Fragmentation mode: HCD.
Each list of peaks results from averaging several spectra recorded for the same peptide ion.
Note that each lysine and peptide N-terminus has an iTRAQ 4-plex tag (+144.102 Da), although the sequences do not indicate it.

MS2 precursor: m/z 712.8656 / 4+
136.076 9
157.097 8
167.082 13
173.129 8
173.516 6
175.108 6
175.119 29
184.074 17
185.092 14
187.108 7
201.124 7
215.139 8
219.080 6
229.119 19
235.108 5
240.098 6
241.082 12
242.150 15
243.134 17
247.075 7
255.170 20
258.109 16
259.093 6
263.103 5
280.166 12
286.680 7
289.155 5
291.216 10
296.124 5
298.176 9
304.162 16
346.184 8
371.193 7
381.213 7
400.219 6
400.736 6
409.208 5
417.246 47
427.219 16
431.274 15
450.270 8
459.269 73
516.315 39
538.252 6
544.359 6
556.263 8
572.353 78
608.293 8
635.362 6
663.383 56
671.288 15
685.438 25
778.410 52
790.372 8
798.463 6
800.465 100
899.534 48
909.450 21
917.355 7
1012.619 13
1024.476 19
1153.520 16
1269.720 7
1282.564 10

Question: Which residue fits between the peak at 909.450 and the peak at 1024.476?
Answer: The match is aspartate (D): gap 115.026, residue mass 115.027.

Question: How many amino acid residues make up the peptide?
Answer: Its length is 23 residues.

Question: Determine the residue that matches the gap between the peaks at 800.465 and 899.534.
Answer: The interval measures 99.069 and matches valine (V), residue mass 99.068.

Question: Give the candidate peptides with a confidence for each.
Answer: SNLIIDVLQEPSLEEDMDFVLER
ID confidence: near certain, 99%

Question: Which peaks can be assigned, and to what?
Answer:
y1	175.119
y2	304.162
y3	417.246
y4	516.315
y5	663.383
y6	778.410
y7	909.450
y8	1024.476
y9	1153.520
y10	1282.564
y13++	790.372
b2	346.184
b3	459.269
b4	572.353
b5	685.438
b6	800.465
b7	899.534
b8	1012.619
b10	1269.720
y3-NH3	400.219
a3	431.274
a4	544.359
internal-PS-CO	157.097
internal-PS-H2O	167.082
internal-SL-CO	173.129
internal-PS	185.092
internal-SL	201.124
internal-LE-CO	215.139
internal-DM-CO	219.080
internal-ID	229.119
internal-DF-CO	235.108
internal-QE-H2O	240.098
internal-EE-H2O	241.082
internal-LQ	242.150
internal-LE	243.134
internal-DM	247.075
internal-QE	258.109
internal-EE	259.093
internal-DF	263.103
internal-PSL-H2O	280.166
internal-PSL	298.176
internal-LQE	371.193
internal-EPSL	427.219
internal-PSLEE	556.263
internal-PSLEED	671.288

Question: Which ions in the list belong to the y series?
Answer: y1, y2, y3, y4, y5, y6, y7, y8, y9, y10 and y13.

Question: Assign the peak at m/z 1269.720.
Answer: The signal at m/z 1269.720 is annotated b10: the first 10 residues (SNLIIDVLQE), charge 1+.

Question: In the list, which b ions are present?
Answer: b2, b3, b4, b5, b6, b7, b8 and b10.